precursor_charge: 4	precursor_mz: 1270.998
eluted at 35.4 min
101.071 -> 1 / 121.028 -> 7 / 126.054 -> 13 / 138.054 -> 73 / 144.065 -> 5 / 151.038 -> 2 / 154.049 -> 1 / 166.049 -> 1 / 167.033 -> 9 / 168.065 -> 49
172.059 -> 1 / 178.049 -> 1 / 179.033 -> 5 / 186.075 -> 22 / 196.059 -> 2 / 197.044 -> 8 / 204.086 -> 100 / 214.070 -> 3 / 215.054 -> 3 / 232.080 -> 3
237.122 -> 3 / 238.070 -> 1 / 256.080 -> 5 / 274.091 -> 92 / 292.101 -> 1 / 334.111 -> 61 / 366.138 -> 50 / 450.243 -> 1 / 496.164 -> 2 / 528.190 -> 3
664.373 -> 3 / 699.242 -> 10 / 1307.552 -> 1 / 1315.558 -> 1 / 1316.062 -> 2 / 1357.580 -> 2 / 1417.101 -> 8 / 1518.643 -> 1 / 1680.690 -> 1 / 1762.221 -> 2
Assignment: not identified
Neutral mass: 5079.963 Da

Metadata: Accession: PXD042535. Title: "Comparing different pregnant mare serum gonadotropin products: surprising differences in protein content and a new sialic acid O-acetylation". Taxonomy: Equus caballus. Sample details: material: pregnant mare serum gonadotropin product; product: company B. Proteolysis was carried out with trypsin. The instrument in this experiment was Q Exactive.